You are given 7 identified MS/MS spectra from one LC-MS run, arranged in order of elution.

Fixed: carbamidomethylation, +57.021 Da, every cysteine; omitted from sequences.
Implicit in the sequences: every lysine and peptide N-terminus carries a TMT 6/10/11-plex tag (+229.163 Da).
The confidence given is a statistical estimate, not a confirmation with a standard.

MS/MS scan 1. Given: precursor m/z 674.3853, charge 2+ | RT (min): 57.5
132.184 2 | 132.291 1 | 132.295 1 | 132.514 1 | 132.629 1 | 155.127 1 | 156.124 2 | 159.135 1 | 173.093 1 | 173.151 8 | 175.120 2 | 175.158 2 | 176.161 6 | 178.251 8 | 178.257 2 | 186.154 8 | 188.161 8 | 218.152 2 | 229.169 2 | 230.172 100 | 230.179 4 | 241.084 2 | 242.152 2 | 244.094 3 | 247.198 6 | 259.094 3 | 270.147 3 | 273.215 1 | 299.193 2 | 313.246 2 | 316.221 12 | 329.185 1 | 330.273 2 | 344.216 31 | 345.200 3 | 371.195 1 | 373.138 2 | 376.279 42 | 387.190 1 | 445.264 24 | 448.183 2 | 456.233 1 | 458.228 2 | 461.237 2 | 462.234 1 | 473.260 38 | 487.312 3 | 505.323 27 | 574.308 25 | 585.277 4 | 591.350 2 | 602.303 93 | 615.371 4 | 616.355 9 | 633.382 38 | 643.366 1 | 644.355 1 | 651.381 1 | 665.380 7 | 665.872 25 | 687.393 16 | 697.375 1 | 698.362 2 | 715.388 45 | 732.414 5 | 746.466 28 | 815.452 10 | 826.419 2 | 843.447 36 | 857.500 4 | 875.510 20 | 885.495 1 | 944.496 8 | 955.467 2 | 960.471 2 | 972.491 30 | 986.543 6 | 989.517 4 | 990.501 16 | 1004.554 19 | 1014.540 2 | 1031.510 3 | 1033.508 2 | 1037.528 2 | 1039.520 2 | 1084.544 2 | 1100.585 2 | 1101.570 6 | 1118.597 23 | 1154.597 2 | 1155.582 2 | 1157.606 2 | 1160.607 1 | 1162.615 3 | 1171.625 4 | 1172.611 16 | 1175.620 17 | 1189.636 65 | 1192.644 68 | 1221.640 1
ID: NEEIQEK
Estimated probability: 0.99
Chemical formula: C52[13C]8H100N12[15N]2O20; Calculated monoisotopic mass: 1346.7447 Da; Error: +8.4 ppm; Protein match: Helicase domain protein (Dhaf_0637, B8FV56); Residues: 212-218; Residues the ladder does not order: none
Matched peaks: y1 (376.279), y2 (505.323), y3 (633.382), y4 (746.466), y5 (875.510), y6 (1004.554), b1 (344.216), b2 (473.260), b3 (602.303), b4 (715.388), b5 (843.447), b6 (972.491), y2-H2O (487.312), y3-H2O (615.371), y3-NH3 (616.355), y5-H2O (857.500), y6-H2O (986.543), b2-NH3 (456.233), b3-NH3 (585.277), b4-H2O (697.375), b4-NH3 (698.362), b5-NH3 (826.419), b6-NH3 (955.467), a1 (316.221), a2 (445.264), a3 (574.308), a4 (687.393), a5 (815.452), a6 (944.496), precursor-H2O++ (665.380), precursor-NH3++ (665.872), int EE-H2O (241.084), int IQ (242.152), int EE (259.094), int EIQ (371.195), intact tag (230.172)

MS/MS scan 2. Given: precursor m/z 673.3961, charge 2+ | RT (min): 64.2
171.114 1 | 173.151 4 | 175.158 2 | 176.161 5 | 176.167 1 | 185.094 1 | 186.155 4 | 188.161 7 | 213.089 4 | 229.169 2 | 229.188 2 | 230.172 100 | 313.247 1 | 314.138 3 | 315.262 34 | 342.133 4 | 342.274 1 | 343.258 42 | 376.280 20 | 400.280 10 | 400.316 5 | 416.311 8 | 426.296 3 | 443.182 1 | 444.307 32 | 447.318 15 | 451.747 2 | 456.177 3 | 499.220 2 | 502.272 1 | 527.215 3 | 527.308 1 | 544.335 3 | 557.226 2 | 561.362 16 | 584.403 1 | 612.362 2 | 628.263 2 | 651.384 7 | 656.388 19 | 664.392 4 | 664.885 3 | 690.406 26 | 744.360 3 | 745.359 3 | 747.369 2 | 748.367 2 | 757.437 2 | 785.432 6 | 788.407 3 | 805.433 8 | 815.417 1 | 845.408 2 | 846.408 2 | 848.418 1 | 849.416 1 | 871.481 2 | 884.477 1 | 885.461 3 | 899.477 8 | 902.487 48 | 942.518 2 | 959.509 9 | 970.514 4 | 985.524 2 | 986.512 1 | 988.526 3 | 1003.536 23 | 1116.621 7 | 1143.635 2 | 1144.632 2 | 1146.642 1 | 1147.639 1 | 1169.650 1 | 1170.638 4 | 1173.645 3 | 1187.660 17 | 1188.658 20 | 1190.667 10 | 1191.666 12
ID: ITPDENAK
Estimated probability: 0.99
Chemical formula: C53[13C]8H102N12[15N]2O19; Calculated monoisotopic mass: 1344.7655 Da; Error: +9.0 ppm; Protein match: Chaperone protein HtpG (htpG, Q24VT7); Residues: 67-74; Residues the ladder does not order: none
Matched peaks: y1 (376.280), y2 (447.318), y3 (561.362), y4 (690.406), y5 (805.433), y6 (902.487), y6++ (451.747), y7 (1003.536), y7++ (502.272), b1 (343.258), b2 (444.307), b4 (656.388), b5 (785.432), b6 (899.477), b7 (970.514), y3-NH3 (544.335), y5-NH3 (788.407), y6-H2O (884.477), y6-NH3 (885.461), y7-H2O (985.524), y7-NH3 (986.512), b2-H2O (426.296), a1 (315.262), a2 (416.311), a5 (757.437), a6 (871.481), a7 (942.518), precursor-H2O++ (664.392), precursor-NH3++ (664.885), int PD-CO (185.094), int PD (213.089), int TPD (314.138), int PDE (342.133), int TPDE (443.182), int PDEN (456.177), int PDENA (527.215), intact tag (230.172)

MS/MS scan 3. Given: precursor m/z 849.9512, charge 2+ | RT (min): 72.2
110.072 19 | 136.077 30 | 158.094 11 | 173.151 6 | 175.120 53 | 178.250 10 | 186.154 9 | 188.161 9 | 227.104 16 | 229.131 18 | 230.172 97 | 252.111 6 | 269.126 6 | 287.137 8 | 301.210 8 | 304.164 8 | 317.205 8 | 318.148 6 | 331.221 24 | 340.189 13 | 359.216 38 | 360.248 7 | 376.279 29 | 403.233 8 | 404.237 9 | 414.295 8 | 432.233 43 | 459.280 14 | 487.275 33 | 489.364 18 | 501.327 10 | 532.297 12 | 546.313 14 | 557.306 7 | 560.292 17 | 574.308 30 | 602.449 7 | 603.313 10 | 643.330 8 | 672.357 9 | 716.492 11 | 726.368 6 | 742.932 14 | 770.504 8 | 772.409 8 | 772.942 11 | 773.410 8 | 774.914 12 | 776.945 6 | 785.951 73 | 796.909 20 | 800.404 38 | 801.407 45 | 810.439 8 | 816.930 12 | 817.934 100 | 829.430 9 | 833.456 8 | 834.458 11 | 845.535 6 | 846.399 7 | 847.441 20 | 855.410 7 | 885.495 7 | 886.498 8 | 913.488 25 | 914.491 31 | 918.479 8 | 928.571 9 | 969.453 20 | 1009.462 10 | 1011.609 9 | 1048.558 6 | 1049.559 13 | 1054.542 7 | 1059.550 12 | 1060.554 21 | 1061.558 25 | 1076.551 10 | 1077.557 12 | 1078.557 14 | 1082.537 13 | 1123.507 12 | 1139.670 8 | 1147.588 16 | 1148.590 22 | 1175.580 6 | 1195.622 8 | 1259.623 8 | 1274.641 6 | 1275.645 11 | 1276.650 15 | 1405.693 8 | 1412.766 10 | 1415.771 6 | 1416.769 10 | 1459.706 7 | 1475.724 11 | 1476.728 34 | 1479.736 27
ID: SDQM[Oxidation]M[Oxidation]ENLLK
Estimated probability: 0.90
Chemical formula: C65[13C]8H125N15[15N]2O24S2; Calculated monoisotopic mass: 1697.8734 Da; Error: +8.5 ppm; Protein match: Adenylosuccinate lyase (Dhaf_4928, B8G0I6); Residues: 339-348; Residues the ladder does not order: none
Matched peaks: y1 (376.279), y2 (489.364), y3 (602.449), y4 (716.492), y5 (845.535), b1 (317.205), b2 (432.233), b3 (560.292), y6-CH4SO (928.571), b4-CH4SO (643.330), b9-CH4SO (1259.623), a2 (404.237), a3 (532.297), intact tag (230.172)
Looks chimeric with: EQSPELYAM[Oxidation]VER [z=2] - y1 (175.120), y2 (304.164), y3 (403.233), b2 (487.275), b3 (574.308), b5 (800.404), b6 (913.488), b7 (1076.551), b8 (1147.588)

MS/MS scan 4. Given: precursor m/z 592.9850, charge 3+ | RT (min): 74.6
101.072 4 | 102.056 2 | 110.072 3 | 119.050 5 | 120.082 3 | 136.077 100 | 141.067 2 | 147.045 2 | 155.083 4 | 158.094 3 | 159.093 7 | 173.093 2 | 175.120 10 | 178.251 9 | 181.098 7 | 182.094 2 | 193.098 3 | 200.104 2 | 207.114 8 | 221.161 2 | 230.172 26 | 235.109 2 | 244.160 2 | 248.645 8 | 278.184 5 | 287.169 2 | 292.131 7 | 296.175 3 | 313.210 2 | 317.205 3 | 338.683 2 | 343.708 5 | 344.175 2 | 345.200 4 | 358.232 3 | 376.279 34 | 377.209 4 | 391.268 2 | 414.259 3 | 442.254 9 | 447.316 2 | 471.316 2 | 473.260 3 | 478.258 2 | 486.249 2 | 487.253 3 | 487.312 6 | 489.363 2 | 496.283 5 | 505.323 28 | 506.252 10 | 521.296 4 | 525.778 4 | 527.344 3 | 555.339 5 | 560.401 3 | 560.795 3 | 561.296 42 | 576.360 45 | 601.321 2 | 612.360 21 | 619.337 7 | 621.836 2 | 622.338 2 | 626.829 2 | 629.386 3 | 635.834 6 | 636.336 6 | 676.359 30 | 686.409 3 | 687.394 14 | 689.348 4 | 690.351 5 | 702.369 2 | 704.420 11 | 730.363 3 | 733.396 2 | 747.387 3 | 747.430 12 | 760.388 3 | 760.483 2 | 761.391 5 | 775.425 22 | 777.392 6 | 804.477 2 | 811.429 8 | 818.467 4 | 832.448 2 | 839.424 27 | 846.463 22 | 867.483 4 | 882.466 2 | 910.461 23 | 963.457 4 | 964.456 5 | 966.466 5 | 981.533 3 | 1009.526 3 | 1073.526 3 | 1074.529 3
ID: M[Oxidation]EIGYAYQAEK
Estimated probability: 0.99
Chemical formula: C74[13C]8H127N15[15N]2O24S; Calculated monoisotopic mass: 1775.9170 Da; Error: +9.1 ppm; Protein match: Cell shape-determining protein MreB (mreB, B8FVF4); Residues: 210-220; Residues the ladder does not order: none
Matched peaks: y1 (376.279), y2 (505.323), y3 (576.360), y4 (704.420), y5 (867.483), b1 (377.209), b2 (506.252), b3 (619.337), b4 (676.359), b5 (839.424), b6 (910.461), b7 (1073.526), y2-H2O (487.312), y2-H2O++ (244.160), y4-H2O (686.409), y4-NH3 (687.394), y4-H2O++ (343.708), b2-CH4SO (442.254), b3-CH4SO (555.339), b3-H2O (601.321), b4-CH4SO (612.360), b5-CH4SO (775.425), b6-CH4SO (846.463), b7-CH4SO (1009.526), a2 (478.258), a5 (811.429), a6 (882.466), int QA (200.104), int YA-CO (207.114), int YA (235.109), int YQ (292.131), immonium Q (101.072), immonium E (102.056), immonium Y (136.077), intact tag (230.172), b7 iso1 (1074.529)

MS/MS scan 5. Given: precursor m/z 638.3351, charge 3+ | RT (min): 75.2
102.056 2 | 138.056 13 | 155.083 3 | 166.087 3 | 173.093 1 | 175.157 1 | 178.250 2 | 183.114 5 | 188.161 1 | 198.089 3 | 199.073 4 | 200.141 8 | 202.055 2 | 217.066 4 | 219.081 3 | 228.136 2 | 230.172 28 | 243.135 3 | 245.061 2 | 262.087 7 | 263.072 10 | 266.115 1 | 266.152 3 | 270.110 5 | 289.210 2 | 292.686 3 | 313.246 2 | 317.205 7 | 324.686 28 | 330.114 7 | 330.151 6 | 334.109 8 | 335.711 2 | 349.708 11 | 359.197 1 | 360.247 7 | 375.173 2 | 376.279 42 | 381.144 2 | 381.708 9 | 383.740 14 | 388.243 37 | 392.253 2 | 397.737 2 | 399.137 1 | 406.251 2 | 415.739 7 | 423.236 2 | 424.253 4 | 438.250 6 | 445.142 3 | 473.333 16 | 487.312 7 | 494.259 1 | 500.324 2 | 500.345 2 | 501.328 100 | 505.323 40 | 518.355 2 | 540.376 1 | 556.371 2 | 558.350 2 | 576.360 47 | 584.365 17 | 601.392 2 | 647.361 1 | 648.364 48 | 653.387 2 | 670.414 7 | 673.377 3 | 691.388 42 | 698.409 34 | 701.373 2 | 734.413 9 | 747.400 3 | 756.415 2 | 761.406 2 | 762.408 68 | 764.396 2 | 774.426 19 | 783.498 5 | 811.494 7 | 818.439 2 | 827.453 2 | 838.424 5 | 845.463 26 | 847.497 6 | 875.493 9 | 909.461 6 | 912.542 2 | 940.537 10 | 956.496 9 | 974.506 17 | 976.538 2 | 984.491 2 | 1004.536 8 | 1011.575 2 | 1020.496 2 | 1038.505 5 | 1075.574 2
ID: SAIM[Oxidation]NIEAM[Oxidation]DAEK
Estimated probability: 0.99
Chemical formula: C74[13C]8H139N17[15N]2O28S2; Calculated monoisotopic mass: 1911.9687 Da; Error: +7.7 ppm; Protein match: 4Fe-4S ferredoxin-type domain-containing protein (Dhaf_3083, B8G045); Residues: 529-541; Residues the ladder does not order: none
Matched peaks: y1 (376.279), y2 (505.323), y3 (576.360), y4 (691.388), y5 (838.424), y6 (909.461), y7 (1038.505), b1 (317.205), b2 (388.243), b3 (501.328), b4 (648.364), b5 (762.408), b6 (875.493), b7 (1004.536), b8 (1075.574), y2-H2O (487.312), y3-H2O (558.350), y4-H2O (673.377), y5-CH4SO (774.426), y6-CH4SO (845.463), y7-CH4SO (974.506), y7-H2O (1020.496), b4-CH4SO (584.365), b5-CH4SO (698.409), b6-CH4SO (811.494), b7-CH4SO (940.537), b8-CH4SO (1011.575), a1 (289.210), a2 (360.247), a3 (473.333), a5 (734.413), a6 (847.497), a7 (976.538), int NI-CO (200.141), int AM[Oxidation] (219.081), int NI (228.136), int IE (243.135), int M[Oxidation]N (262.087), int M[Oxidation]D (263.072), int AM[Oxidation]D (334.109), int IM[Oxidation]N (375.173), immonium E (102.056), intact tag (230.172)

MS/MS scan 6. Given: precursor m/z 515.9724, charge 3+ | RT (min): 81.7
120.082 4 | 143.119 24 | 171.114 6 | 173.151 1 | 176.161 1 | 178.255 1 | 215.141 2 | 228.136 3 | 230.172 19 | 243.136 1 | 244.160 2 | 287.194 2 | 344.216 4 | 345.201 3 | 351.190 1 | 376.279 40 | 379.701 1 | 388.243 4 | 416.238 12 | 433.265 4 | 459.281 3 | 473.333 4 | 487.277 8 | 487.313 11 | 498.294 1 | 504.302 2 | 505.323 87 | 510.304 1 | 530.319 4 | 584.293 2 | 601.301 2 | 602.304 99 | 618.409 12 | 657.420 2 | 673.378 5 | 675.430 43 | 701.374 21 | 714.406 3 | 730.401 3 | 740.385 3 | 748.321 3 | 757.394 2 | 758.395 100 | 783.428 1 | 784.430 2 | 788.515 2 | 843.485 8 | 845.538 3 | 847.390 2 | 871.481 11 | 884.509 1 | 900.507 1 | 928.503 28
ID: GEADVGLGIEK
Estimated probability: 0.99
Chemical formula: C62[13C]8H118N14[15N]2O22; Calculated monoisotopic mass: 1544.8816 Da; Error: +8.9 ppm; Protein match: DNA binding domain protein, excisionase family (Dhaf_4561, B8FWR4); Residues: 259-269; Residues the ladder does not order: none
Matched peaks: y1 (376.279), y2 (505.323), y3 (618.409), y4 (675.430), y5 (788.515), y6 (845.538), y8++ (530.319), b1 (287.194), b2 (416.238), b3 (487.277), b4 (602.304), b5 (701.374), b6 (758.395), b7 (871.481), b8 (928.503), y2-H2O (487.313), y2-H2O++ (244.160), y4-H2O (657.420), b4-H2O (584.293), b6-H2O (740.385), a2 (388.243), a3 (459.281), a5 (673.378), a6 (730.401), a7 (843.485), a8 (900.507), int GL-CO (143.119), int GL (171.114), int IE-CO (215.141), int GLG (228.136), int IE (243.136), intact tag (230.172)

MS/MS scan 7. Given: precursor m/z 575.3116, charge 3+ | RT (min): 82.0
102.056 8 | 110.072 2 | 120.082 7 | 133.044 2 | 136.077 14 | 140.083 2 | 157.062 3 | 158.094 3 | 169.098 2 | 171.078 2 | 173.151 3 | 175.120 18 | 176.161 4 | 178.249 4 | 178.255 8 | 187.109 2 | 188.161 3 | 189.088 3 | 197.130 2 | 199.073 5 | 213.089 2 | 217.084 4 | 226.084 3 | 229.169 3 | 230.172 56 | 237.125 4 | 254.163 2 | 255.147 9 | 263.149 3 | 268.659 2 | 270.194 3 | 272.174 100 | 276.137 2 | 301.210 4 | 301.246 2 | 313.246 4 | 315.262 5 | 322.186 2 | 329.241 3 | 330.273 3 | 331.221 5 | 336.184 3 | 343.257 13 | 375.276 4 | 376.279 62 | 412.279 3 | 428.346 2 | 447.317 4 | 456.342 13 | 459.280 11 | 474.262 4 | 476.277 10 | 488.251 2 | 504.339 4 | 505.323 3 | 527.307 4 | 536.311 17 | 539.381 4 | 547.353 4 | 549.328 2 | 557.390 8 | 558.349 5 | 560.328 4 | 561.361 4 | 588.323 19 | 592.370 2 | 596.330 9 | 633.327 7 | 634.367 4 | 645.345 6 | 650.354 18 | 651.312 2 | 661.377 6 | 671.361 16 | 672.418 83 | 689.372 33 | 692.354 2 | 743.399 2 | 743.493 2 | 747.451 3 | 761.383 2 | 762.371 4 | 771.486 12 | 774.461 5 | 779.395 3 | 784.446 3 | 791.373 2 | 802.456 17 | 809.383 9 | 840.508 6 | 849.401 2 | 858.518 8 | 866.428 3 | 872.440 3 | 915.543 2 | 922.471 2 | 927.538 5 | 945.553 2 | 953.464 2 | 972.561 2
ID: TQETLLGTYTDPR
Estimated probability: 0.99
Chemical formula: C72[13C]4H123N18[15N]O26; Calculated monoisotopic mass: 1722.8991 Da; Error: +8.0 ppm; Protein match: HipA-like C-terminal domain-containing protein (Dhaf_4948, B8G0K5); Residues: 69-81; Residues the ladder does not order: T10-D11
Matched peaks: y1 (175.120), y2 (272.174), y4 (488.251), y5 (651.312), y7 (809.383), y8 (922.471), y11++ (633.327), b1 (331.221), b2 (459.280), b3 (588.323), b4 (689.372), b5 (802.456), b6 (915.543), b7 (972.561), y1-NH3 (158.094), y2-H2O (254.163), y2-NH3 (255.147), y7-H2O (791.373), b4-H2O (671.361), b5-H2O (784.446), a3 (560.328), a4 (661.377), a5 (774.461), immonium E (102.056), immonium Y (136.077), intact tag (230.172)
Looks chimeric with: LLTDVSSENCK [z=3] - y1 (376.279), b2 (456.342), y2 (536.311), b3 (557.390), y3 (650.354), b4 (672.418), b5 (771.486), y4 (779.395), b6 (858.518), y5 (866.428), b7 (945.553), y6 (953.464)

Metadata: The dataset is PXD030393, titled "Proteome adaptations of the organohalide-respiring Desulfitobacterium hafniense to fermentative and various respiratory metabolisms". Source species: Desulfitobacterium hafniense DCB-2. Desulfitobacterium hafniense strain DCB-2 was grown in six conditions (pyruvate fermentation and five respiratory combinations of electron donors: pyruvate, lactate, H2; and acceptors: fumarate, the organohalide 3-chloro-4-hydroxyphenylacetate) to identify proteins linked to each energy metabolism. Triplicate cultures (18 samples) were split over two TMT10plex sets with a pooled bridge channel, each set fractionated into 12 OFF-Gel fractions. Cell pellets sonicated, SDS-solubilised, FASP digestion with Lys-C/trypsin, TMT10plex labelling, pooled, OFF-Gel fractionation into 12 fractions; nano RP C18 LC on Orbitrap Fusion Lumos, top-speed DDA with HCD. Conditions of this sample: strain: DCB-2; material: cells; extract: OFF-Gel peptide fraction; fraction: 01. The digest was prepared with trypsin. Instrument and fragmentation method: Orbitrap Fusion Lumos, HCD.